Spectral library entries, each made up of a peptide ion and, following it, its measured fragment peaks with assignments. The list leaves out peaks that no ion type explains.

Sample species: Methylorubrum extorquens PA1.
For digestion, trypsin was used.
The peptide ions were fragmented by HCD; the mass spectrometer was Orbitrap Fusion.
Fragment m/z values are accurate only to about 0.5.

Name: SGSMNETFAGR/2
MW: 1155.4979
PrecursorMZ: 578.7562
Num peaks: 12
117.24 23 a(2)
120.21 17 immonium F
175.11 48 y(1)
232.02 59 b(3) or y(2)
303.13 30 y(3)
450.30 59 y(4)
451.16 19 y(4) isotope
551.44 92 y(5)
570.12 61 prec-H2O 2+
680.50 50 y(6)
794.51 100 y(7)
925.46 19 y(8) or b(9)
Confidence: very high, 99%

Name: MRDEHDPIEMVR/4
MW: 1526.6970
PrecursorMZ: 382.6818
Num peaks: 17
175.10 27 y(1)
203.05 9 y(3) 2+
257.19 9 y(2)-NH3
274.11 23 y(2)
288.13 4 b(2)
335.30 19 b(5) 2+
392.76 100 b(6) 2+
403.22 9 b(3)
405.19 35 y(3)
406.21 6 y(3) isotope
441.30 39 b(7) 2+
516.18 19 y(4)-H2O
534.27 17 y(4)
535.40 8 y(4) isotope
669.37 8 b(5)
784.32 34 b(6)
785.40 16 b(6) isotope
Confidence: very high, 99%